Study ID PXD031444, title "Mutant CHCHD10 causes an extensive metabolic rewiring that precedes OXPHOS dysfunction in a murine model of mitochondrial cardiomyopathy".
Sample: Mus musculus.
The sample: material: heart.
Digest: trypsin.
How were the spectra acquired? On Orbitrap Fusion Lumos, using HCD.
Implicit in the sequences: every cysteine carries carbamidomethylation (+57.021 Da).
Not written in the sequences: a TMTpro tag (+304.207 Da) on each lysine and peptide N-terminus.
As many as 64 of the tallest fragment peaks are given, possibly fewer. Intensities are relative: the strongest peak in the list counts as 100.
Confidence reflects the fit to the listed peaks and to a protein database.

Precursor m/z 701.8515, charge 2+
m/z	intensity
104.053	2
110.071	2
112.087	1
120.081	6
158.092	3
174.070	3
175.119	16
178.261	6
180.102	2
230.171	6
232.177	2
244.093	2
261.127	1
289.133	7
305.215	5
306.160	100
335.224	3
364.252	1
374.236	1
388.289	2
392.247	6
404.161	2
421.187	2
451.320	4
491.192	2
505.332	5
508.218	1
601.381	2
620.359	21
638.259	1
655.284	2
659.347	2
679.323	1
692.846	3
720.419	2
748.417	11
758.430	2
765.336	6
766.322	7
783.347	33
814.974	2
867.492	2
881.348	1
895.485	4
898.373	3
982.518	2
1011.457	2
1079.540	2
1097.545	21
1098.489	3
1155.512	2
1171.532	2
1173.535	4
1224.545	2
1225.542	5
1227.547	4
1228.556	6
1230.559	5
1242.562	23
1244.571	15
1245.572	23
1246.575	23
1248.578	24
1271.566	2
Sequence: SLDQFSDMR
Match probability: 0.99
Modified residues: only the fixed ones; Theoretical neutral mass: 1401.6883 Da; Precursor error: +0.1 ppm; Share of listed intensity explained: 61%; Bond coverage: 8 of 8; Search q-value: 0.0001; Protein: LIM domain only 7 (Lmo7, A0AAQ4VMW3); Species: Mus musculus; Observed mass: 1401.688 Da
Interpreted peaks:
y2: 306.160
y6: 783.347
b3: 620.359
b7: 1097.545
y1: 175.119
b4: 748.417
y2-NH3: 289.133
y6-NH3: 766.322
imm F: 120.081
b1: 392.247
y6-H2O: 765.336
b2: 505.332
intact tag: 305.215
b5: 895.485
y7: 898.373
y1-NH3: 158.092
prec-H2O(2+): 692.846
y5: 655.284
b7-H2O: 1079.540
a4: 720.419
y8: 1011.457
a5: 867.492
y3: 421.187
imm M: 104.053
DQ internal: 244.093
b6: 982.518
y4-NH3: 491.192
y3-NH3: 404.161
imm R-NH3: 112.087
a1: 364.252
y4: 508.218
y7-NH3: 881.348
y5-NH3: 638.259